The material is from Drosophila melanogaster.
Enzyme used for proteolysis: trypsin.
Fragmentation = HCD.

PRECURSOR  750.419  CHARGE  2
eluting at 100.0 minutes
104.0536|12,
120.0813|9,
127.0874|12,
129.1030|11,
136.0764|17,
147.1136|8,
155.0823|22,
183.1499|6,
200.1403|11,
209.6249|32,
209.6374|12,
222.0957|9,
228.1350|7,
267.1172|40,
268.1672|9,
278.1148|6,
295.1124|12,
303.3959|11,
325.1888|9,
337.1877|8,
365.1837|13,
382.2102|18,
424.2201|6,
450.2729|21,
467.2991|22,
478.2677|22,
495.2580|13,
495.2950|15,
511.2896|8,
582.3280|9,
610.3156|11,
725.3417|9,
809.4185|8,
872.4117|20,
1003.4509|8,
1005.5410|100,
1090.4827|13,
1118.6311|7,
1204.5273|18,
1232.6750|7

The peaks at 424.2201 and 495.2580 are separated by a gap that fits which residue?
The distance between the peaks is 71.0379, which fits the residue mass of alanine (A), 71.0371.

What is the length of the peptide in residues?
14 residues in total.

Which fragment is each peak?
y1 +K = 147.1136 | y3 +YN = 424.2201 | y4 +A = 495.2580 | y7 +SQV = 809.4185 | y9 +PV = 1005.5410 | y10 +I = 1118.6311 | y11 +N = 1232.6750 | b2 +GP = 155.0823 | b3 +L = 268.1672 | b4 +N = 382.2102 | b5 +I = 495.2950 | y1-H2O = 129.1030 | b4-NH3 = 365.1837 | b5-NH3 = 478.2677 | a2 = 127.0874 | a5 = 467.2991 | int(LN-CO) = 200.1403 | int(LN) = 228.1350 | int(YN) = 278.1148 | int(PLN) = 325.1888 | int(PVSQV) = 511.2896 | int(PVSQVA) = 582.3280 | immonium Y = 136.0764

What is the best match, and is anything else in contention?
GPLNIPVSQVAYNK (0.99)
Likely interfering peptide: MYNSMFDC(+57.02)FRK/2 at m/z 749.82, with b2 = 295.1124 | y4 = 610.3156 | y5 = 725.3417 | y6 = 872.4117 | y7 = 1003.4509 | y8 = 1090.4827 | y9 = 1204.5273